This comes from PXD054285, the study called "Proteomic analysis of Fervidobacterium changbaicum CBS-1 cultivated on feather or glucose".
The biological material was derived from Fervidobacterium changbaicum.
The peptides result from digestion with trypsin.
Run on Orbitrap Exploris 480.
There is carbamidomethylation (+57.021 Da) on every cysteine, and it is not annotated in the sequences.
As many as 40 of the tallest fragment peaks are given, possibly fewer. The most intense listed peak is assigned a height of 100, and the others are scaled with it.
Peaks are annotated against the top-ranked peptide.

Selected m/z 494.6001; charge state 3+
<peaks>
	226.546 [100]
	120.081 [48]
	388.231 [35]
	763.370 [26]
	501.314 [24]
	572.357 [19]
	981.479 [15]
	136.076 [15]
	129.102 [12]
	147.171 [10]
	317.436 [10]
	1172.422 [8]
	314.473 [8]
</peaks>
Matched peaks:
  388.231 y4
  501.314 y5 +L
  572.357 y6 +A
  763.370 b6
  981.479 b8 +FA
  120.081 Imm-F
  136.076 Imm-Y
Sequence: LDRYSQFALAAAR (90%)
Mods: none | Monoisotopic mass: 1480.7787 Da | Bond coverage: 4 of 12 | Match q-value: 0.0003 | Observed mass: 1480.778 Da | Order not shown by the fragments: L1-Q6, A10-R13